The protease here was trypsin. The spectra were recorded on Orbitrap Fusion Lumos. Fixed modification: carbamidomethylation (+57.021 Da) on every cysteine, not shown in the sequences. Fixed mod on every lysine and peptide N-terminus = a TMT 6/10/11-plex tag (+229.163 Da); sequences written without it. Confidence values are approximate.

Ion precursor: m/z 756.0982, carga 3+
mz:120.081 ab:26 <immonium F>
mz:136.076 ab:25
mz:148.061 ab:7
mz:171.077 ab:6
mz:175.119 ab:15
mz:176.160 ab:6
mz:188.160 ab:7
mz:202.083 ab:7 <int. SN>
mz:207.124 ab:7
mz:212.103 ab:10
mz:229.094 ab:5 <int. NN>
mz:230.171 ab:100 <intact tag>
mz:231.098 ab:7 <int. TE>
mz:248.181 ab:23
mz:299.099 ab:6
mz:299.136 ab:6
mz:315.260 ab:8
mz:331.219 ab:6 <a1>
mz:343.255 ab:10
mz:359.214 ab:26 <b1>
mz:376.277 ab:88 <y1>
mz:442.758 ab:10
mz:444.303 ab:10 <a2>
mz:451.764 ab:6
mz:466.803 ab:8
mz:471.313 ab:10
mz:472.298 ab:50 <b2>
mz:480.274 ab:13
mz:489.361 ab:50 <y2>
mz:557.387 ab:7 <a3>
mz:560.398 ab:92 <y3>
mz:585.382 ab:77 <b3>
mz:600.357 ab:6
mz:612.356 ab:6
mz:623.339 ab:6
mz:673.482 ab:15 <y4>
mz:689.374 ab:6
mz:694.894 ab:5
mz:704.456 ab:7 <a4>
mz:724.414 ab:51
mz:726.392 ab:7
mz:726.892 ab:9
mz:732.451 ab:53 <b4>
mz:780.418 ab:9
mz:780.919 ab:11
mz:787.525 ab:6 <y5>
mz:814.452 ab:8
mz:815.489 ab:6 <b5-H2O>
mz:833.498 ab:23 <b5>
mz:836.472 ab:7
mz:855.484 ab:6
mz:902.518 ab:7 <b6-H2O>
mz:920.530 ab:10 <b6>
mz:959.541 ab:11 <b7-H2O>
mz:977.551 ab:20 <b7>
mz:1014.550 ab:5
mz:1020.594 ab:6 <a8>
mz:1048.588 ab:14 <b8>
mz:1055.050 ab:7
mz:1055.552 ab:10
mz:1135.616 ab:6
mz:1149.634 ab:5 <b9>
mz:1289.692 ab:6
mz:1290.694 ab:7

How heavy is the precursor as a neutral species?
Computed: 2265.273 Da. Method: (m/z − 1.00728) × 3.

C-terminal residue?
K, that is, lysine.

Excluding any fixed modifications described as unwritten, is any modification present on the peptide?
No, none to report.

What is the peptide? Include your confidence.
EIIFTSGATESNNIAIK
Estimated confidence: 0.99

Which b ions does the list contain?
b1, b2, b3, b4, b5, b6, b7, b8 and b9.

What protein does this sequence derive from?
Cysteine desulfurase (Nfs1, Q9Z1J3), residues 122 to 138.

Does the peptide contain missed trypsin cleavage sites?
Zero.